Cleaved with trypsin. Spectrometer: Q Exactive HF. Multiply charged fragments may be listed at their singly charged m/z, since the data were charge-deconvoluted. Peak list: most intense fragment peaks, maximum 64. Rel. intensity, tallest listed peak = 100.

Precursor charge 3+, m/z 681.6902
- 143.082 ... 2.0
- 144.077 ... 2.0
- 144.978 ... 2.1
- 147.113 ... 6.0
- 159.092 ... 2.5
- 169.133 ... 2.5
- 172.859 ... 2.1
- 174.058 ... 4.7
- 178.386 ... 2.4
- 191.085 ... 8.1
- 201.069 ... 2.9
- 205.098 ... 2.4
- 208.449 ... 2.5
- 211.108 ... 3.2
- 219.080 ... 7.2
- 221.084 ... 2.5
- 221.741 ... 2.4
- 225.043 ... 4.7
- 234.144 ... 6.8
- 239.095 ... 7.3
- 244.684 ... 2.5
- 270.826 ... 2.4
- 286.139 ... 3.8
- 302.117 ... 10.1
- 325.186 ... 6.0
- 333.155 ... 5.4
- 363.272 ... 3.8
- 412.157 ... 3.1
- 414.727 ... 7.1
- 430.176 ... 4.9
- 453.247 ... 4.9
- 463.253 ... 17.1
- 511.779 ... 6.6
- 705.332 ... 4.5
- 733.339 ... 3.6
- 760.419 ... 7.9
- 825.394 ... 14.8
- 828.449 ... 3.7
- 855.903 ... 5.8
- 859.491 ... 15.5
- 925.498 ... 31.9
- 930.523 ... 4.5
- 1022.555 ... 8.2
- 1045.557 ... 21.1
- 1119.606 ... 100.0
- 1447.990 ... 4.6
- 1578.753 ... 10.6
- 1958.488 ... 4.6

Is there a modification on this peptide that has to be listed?
Yes - acetylation on the N-terminus.

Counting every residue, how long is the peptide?
The peptide has 20 residues.

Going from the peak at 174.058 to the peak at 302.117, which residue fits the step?
The spacing of 128.059 matches glutamine (Q), whose residue mass is 128.059.

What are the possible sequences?
1) (+42.01)-MQAGPVQAVPPPPPVATESK | 99%

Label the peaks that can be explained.
147.11: y1 | 234.14: y2 | 828.45: y8 | 414.73: y8++ | 925.50: y9 | 463.25: y9++ | 1022.56: y10 | 511.78: y10++ | 1119.61: y11 | 174.06: b1 | 302.12: b2 | 430.18: b4 | 825.39: b8 | 325.19: internal PVQ